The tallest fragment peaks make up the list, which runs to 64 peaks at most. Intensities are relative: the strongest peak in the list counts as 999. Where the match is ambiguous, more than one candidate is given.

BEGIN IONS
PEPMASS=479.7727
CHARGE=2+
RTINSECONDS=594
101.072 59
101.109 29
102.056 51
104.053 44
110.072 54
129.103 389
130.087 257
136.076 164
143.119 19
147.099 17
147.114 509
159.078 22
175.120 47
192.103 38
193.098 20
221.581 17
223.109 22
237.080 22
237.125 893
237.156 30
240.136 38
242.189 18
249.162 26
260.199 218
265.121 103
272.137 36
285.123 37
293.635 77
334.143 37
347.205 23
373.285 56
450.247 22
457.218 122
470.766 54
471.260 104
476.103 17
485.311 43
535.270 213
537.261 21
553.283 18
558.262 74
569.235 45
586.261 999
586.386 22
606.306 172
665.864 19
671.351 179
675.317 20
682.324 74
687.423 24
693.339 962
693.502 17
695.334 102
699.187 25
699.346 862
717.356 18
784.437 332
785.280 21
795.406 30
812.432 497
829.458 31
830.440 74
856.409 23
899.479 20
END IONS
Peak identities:
101.11: Imm-K
102.06: Imm-E
129.10: y1-H2O
130.09: y1-NH3
147.11: y1
242.19: y2-H2O
260.20: y2
272.14: b2
285.12: b5-NH3^2
293.64: b5^2
373.29: y3
457.22: b4
470.77: prec-H2O^2
471.26: prec-NH3^2
569.24: b5-NH3
586.26: b5
671.35: a6
682.32: b6-NH3
699.35: b6
784.44: a7
795.41: b7-NH3
812.43: b7
Candidates, best first: {"RDANELLK": "99%"}
Modifications: none
Elemental formula: C40H71N13O14
Precursor error: +6.8 ppm
Cleavages seen: 5 of 7
Source protein: Ribosome-recycling factor (frr, A0A4P6HIY7)
Protein positions: 132-139
Stretches of unproven order: R1-D2, A3-N4

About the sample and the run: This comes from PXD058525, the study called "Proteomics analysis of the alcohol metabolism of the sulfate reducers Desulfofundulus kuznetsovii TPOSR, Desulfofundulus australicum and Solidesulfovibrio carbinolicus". Cleavage enzyme: trypsin. Which instrument and fragmentation? Orbitrap Exploris 480 and HCD.